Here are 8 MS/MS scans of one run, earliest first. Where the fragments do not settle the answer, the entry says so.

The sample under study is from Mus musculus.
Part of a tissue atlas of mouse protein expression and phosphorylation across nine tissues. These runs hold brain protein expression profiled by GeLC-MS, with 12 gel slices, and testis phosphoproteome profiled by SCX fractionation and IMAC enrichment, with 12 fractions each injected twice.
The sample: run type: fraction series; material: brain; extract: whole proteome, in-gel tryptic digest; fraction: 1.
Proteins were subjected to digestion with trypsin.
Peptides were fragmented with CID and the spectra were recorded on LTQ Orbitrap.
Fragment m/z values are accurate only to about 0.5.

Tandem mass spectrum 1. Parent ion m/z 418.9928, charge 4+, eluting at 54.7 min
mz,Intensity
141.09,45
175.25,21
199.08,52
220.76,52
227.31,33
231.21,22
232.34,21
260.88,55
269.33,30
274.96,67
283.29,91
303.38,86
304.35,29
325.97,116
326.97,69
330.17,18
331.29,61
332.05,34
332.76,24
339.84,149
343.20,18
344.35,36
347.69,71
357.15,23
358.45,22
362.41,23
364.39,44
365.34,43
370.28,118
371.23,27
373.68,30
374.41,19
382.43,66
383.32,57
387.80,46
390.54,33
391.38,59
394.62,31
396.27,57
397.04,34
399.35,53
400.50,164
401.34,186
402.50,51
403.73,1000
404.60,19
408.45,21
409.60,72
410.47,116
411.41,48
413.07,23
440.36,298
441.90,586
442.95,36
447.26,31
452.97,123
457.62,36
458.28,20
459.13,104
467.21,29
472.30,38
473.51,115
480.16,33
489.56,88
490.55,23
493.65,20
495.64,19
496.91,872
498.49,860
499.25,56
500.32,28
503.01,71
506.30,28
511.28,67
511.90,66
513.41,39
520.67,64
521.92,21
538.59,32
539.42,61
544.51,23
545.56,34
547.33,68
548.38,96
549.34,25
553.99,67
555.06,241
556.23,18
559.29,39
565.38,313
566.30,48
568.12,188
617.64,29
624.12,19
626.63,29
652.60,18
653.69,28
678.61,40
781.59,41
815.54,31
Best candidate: KLEH(cam)LITELVHQR (weak, 40%) or (cam)-KLEHLITELVHQR (very weak, 25%) or KLE(cam)HLITELVHQR (very weak, 15%) or K(cam)LEHLITELVHQR (very weak, 5%)
These differ only in where the modification sits.
Peak identities, assuming the first: 175.25: y1 | 303.38: y2 | 440.36: y3 | 539.42: y4 | 781.59: y6 | 441.90: y7++ | 498.49: y8++ | 555.06: y9++ | 565.38: b4 | 283.29: b4++ | 678.61: b5 | 339.84: b5++ | 568.12: b9++ | 489.56: y8-H2O++ | 548.38: b4-NH3 | 549.34: b4-NH3 isotope | 566.30: b4 isotope

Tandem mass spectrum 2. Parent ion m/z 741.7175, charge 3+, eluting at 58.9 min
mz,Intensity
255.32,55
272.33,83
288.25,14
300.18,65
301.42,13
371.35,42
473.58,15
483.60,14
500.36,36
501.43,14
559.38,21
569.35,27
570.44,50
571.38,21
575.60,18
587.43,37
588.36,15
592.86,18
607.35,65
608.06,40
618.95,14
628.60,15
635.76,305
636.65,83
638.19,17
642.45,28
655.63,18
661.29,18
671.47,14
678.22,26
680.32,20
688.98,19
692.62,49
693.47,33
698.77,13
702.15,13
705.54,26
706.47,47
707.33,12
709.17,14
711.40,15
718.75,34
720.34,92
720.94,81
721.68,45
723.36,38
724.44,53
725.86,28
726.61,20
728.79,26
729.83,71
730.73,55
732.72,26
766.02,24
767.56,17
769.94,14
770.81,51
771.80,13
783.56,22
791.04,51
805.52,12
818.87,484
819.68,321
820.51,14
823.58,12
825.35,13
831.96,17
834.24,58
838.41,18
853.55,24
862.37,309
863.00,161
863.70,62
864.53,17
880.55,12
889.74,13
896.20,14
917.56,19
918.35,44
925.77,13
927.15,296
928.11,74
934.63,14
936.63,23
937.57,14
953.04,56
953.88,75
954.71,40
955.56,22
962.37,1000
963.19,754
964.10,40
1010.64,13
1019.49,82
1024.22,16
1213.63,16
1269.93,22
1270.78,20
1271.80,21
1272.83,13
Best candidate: WLAESPVGLPPEE(cam)EDKLTR (very weak, 30%) or WLAESPVGLPPE(cam)EEDKLTR (very weak, 30%)
These differ only in where the modification sits.
Peak identities, assuming the first: 635.76: y10++ | 692.62: y11++ | 720.94: y12++ | 818.87: y14++ | 862.37: y15++ | 927.15: y16++ | 962.37: y17++ | 1019.49: y18++ | 300.18: b2 | 783.56: b7 | 272.33: a2

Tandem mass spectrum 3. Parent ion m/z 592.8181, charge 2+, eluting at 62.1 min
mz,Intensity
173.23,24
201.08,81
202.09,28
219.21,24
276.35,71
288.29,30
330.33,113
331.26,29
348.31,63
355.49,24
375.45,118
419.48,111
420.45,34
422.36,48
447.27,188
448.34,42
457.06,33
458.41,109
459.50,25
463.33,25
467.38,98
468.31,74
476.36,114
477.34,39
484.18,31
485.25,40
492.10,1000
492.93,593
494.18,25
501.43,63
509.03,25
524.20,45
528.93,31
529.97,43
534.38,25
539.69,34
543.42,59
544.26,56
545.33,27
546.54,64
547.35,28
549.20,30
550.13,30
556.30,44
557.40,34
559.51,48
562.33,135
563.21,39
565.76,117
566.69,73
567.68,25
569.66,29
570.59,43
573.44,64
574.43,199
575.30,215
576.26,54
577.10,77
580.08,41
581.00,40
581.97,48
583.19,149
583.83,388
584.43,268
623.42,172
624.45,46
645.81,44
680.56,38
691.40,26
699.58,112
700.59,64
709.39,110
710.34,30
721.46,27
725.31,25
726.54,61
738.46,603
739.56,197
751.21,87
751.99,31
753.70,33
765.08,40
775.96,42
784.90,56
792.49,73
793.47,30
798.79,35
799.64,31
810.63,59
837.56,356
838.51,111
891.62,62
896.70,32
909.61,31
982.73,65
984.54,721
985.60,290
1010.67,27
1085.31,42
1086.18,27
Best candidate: VTFVN(deam)FTVTR (very strong, 99%)
Error: -1.8 ppm | Intensity explained: 47% | Bond coverage: 8 of 9
Peak identities: 276.35: y2 | 375.45: y3 | 476.36: y4 | 623.42: y5 | 738.46: y6 | 837.56: y7 | 984.54: y8 | 201.08: b2 | 348.31: b3 | 447.27: b4 | 562.33: b5 | 709.39: b6 | 909.61: b8 | 1010.67: b9 | 458.41: y4-H2O | 721.46: y6-NH3 | 330.33: b3-H2O | 691.40: b6-H2O | 792.49: b7-H2O | 891.62: b8-H2O | 173.23: a2 | 419.48: y7++ or a4 | 583.83: parent-H2O++ | 448.34: b4 isotope | 459.50: y4-H2O isotope | 477.34: y4 isotope | 563.21: b5 isotope | 624.45: y5 isotope | 710.34: b6 isotope | 739.56: y6 isotope | 838.51: y7 isotope | 985.60: y8 isotope

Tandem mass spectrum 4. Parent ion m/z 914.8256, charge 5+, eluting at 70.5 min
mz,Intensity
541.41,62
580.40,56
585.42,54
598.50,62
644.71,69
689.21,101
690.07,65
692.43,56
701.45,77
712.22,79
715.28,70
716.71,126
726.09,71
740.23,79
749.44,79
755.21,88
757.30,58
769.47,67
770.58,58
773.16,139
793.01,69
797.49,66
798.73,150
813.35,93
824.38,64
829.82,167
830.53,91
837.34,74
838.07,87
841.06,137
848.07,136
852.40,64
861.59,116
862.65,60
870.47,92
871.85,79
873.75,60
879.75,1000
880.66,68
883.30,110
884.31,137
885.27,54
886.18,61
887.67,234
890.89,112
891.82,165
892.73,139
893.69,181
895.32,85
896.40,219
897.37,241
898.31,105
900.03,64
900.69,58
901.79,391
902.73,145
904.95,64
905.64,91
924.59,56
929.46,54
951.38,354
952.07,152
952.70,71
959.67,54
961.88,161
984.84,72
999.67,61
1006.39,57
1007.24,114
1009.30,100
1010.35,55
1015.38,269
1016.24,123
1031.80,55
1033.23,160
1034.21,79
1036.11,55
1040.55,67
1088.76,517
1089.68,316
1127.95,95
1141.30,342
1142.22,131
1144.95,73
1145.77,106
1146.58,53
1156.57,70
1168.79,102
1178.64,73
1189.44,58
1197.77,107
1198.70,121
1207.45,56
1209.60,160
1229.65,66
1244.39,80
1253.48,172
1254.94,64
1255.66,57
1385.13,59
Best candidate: KPQSYEDHIESQSEDQ(deam)YSELFQVQEITTDDIDLEPEKR (very weak, 35%) or KPQSYEDHIESQ(deam)SEDQYSELFQVQEITTDDIDLEPEKR (very weak, 15%) or KPQSYEDHIESQSEDQYSELFQVQEITTDDIDLEPEKR as its M+1 isotope (very weak, 15%) or KPQSYEDHIESQSEDQYSELFQVQ(deam)EITTDDIDLEPEKR (very weak, 5%)
Peak identities, assuming the first: 999.67: y8 | 1229.65: y10 | 773.16: y13++ | 901.79: y15++ | 1088.76: y18++ | 1253.48: y21++ | 887.67: b15++ | 952.07: b16++ | 1141.30: b19++ | 1385.13: b23++ | 1209.60: y20++ or b10-H2O

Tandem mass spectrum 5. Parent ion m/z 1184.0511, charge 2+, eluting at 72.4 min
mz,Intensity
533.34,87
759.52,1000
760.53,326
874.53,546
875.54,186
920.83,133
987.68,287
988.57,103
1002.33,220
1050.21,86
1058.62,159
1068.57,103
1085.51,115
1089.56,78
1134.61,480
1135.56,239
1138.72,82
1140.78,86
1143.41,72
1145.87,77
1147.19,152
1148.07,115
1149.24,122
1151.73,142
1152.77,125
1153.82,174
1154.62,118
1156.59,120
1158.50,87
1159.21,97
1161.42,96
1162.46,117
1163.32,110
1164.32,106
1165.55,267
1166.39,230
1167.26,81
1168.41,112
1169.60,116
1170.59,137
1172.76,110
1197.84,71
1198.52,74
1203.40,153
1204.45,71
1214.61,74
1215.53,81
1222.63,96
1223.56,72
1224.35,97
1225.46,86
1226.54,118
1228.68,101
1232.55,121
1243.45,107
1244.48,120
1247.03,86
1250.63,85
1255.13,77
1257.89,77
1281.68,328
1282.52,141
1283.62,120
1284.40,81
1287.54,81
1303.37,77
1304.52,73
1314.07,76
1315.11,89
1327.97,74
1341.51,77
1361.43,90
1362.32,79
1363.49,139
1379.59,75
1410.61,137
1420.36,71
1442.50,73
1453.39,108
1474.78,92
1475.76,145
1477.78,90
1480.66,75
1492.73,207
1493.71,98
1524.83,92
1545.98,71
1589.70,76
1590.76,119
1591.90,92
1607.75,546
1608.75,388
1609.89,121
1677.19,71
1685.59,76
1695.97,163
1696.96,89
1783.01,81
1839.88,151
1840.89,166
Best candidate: YSLYGSGNNEFFLDPESGELK as its M+1 isotope (very strong, 99%)
Intensity explained: 51% | Bond coverage: 12 of 20
Peak identities: 533.34: y5 | 759.52: y7 | 874.53: y8 | 987.68: y9 | 1134.61: y10 | 1281.68: y11 | 1410.61: y12 | 1524.83: y13 | 1695.97: y15 | 1783.01: y16 | 1839.88: y17 | 1058.62: y19++ | 1085.51: b10 | 1232.55: b11 | 1379.59: b12 | 1492.73: b13 | 1607.75: b14 | 1068.57: b10-NH3 | 1214.61: b11-H2O | 1215.53: b11-NH3 | 1474.78: b13-H2O | 1475.76: b13-NH3 | 1589.70: b14-H2O | 1590.76: b14-NH3 | 760.53: y7 isotope | 875.54: y8 isotope | 988.57: y9 isotope | 1135.56: y10 isotope | 1282.52: y11 isotope | 1493.71: b13 isotope | 1591.90: b14-NH3 isotope | 1608.75: b14 isotope | 1696.96: y15 isotope | 1840.89: y17 isotope

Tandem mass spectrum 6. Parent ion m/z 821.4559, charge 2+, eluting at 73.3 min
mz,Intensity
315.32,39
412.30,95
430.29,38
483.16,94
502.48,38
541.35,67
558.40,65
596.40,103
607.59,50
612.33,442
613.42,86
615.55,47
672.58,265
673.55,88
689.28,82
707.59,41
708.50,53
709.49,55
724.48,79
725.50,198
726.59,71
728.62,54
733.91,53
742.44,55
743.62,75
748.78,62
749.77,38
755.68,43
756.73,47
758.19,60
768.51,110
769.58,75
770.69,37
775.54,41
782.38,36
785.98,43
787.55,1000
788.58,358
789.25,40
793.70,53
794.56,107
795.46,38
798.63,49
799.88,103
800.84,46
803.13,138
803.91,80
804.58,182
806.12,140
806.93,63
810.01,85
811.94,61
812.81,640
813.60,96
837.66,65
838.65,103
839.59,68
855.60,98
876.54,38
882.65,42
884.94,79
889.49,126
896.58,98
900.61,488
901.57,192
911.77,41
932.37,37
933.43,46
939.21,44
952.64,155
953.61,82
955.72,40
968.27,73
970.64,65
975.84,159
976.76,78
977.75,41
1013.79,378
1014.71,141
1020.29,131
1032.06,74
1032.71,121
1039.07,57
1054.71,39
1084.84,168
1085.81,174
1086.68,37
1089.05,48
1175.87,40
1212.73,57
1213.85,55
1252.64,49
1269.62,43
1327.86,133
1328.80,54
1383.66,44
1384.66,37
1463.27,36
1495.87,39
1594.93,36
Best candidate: QSVDQALLN(deam)GLELLK (very strong, 99%)
Error: -0.8 ppm | Intensity explained: 55% | Bond coverage: 10 of 14
Peak identities: 502.48: y4 | 615.55: y5 | 672.58: y6 | 787.55: y7 | 900.61: y8 | 1013.79: y9 | 1084.84: y10 | 1327.86: y12 | 315.32: b3 | 430.29: b4 | 558.40: b5 | 742.44: b7 | 855.60: b8 | 970.64: b9 | 1495.87: b14 | 882.65: y8-H2O | 412.30: b4-H2O | 541.35: b5-NH3 | 612.33: b6-NH3 | 724.48: b7-H2O | 725.50: b7-NH3 | 837.66: b8-H2O | 952.64: b9-H2O | 1252.64: b12-NH3 | 812.81: parent-H2O++ | 613.42: b6-NH3 isotope | 673.55: y6 isotope | 726.59: b7-NH3 isotope | 788.58: y7 isotope | 901.57: y8 isotope | 1014.71: y9 isotope | 1328.80: y12 isotope

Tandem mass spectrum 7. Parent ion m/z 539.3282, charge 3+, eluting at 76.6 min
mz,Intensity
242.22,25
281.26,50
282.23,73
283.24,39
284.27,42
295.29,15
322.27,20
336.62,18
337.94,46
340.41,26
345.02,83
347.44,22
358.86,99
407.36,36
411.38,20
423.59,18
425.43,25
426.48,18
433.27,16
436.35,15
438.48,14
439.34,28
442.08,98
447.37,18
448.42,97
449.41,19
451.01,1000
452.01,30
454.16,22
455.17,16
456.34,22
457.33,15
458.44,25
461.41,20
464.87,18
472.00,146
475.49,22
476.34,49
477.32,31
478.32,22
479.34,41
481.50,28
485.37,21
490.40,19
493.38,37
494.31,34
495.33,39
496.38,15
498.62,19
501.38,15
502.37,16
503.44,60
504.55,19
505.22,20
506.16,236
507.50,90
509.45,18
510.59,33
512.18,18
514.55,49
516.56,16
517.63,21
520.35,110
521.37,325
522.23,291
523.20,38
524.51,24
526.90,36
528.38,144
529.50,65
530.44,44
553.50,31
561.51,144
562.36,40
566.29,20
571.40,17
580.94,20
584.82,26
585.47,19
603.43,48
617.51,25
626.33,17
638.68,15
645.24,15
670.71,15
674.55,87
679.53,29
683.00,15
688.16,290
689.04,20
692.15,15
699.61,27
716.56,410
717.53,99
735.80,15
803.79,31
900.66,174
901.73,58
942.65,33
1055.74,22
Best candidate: LKVN(deam)FLPEIITLSK (very strong, 98%)
Error: +1.9 ppm | Intensity explained: 53% | Bond coverage: 9 of 13
Peak identities: 347.44: y3 | 448.42: y4 | 561.51: y5 | 674.55: y6 | 900.66: y8 | 451.01: y8++ | 507.50: y9++ | 688.16: y12++ | 242.22: b2 | 456.34: b4 | 603.43: b5 | 716.56: b6 | 358.86: b6++ | 407.36: b7++ | 942.65: b8 | 472.00: b8++ | 1055.74: b9 | 528.38: b9++ | 442.08: y8-H2O++ | 439.34: b4-NH3 | 449.41: y4 isotope | 562.36: y5 isotope | 717.53: b6 isotope | 901.73: y8 isotope

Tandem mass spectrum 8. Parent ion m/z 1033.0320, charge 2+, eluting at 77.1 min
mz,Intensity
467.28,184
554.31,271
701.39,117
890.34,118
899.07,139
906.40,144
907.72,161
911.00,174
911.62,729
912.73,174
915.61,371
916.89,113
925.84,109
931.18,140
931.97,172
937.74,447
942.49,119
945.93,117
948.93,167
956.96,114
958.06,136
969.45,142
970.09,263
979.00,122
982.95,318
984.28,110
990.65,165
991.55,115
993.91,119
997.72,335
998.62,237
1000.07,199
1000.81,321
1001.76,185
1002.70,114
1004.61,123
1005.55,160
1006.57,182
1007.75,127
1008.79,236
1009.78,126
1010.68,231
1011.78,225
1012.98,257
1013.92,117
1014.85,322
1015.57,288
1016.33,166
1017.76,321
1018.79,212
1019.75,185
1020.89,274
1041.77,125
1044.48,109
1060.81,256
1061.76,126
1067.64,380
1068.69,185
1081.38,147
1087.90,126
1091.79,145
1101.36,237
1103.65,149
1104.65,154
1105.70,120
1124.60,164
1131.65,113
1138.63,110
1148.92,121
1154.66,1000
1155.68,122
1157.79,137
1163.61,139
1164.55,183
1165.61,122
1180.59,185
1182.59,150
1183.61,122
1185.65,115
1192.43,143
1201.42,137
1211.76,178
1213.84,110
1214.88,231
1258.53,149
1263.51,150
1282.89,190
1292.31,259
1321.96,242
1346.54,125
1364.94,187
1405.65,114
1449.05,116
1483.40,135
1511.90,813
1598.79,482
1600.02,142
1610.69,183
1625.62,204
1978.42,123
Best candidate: VQVLDTNDLRPLFSPTSY (very strong, 99%)
Error: -1.6 ppm | Intensity explained: 24% | Bond coverage: 6 of 17 | Termini: one end was not made by the enzyme
Peak identities: 467.28: y4 | 554.31: y5 | 701.39: y6 | 911.62: y8 | 1067.64: y9 | 1180.59: y10 | 1154.66: b10 | 1364.94: b12 | 1511.90: b13 | 1598.79: b14 | 912.73: y8 isotope | 1068.69: y9 isotope | 1155.68: b10 isotope